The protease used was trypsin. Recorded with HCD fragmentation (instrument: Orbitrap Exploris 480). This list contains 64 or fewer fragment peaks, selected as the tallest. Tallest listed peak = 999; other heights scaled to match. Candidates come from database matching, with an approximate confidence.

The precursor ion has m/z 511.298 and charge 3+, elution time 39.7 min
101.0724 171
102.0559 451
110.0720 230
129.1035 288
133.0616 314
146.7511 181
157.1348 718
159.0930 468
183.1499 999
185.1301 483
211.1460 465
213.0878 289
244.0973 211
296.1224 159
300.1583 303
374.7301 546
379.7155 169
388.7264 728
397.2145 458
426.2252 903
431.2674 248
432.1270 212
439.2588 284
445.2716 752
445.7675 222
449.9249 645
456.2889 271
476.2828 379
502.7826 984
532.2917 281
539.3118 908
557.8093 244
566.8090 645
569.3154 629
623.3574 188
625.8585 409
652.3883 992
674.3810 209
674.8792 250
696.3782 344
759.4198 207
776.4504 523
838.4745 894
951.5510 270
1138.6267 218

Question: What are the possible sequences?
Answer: LAPLADIWLLHNR (prob. 0.99)

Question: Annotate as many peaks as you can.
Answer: {"110.0720": "immonium H", "157.1348": "a2", "159.0930": "immonium W", "185.1301": "b2", "300.1583": "int(LAD)", "426.2252": "y3", "449.9249": "y11³⁺", "476.2828": "y7²⁺", "539.3118": "y4", "569.3154": "y9²⁺", "625.8585": "y10²⁺", "652.3883": "y5", "674.3810": "y11²⁺", "674.8792": "y11²⁺ isotope", "696.3782": "int(PLADIW)", "838.4745": "y6", "951.5510": "y7"}